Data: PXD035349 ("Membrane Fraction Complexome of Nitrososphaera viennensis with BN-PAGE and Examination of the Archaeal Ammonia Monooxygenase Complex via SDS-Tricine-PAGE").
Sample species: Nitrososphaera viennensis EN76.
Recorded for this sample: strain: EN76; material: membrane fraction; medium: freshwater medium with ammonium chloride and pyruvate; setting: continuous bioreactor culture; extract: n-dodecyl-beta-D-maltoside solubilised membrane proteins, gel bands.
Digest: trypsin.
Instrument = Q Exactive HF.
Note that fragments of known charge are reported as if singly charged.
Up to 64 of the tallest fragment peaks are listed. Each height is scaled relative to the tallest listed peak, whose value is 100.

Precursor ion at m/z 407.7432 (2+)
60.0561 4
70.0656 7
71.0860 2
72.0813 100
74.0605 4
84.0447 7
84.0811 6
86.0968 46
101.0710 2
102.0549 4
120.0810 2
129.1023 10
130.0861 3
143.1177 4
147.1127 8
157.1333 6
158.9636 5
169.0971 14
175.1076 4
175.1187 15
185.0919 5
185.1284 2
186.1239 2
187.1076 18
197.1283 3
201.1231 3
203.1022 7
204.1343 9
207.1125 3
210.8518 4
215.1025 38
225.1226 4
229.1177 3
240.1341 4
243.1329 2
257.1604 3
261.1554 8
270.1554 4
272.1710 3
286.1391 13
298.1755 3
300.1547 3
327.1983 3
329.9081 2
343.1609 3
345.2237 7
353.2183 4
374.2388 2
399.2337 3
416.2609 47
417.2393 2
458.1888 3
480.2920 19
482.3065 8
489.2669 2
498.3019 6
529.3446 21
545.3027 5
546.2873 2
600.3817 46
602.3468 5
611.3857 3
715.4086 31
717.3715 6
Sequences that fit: {"VDALAAVR": "99%"}
Elemental formula: C35H63N11O11
Precursor mass error: +1.2 ppm
Intensity explained: 63%
Precursor neutral mass: 813.472 Da
Residues the ladder does not order: A6-V7
Peak assignments: 72.08 = V immonium, 86.10 = L/I immonium, 157.13 = AL-CO internal, 175.12 = y1, 185.13 = AL internal, 187.11 = a2, 215.10 = b2, 257.16 = y2-NH3, 286.14 = b3, 300.15 = DAL internal, 345.22 = y3, 416.26 = y4, 529.34 = y5, 600.38 = y6, 715.41 = y7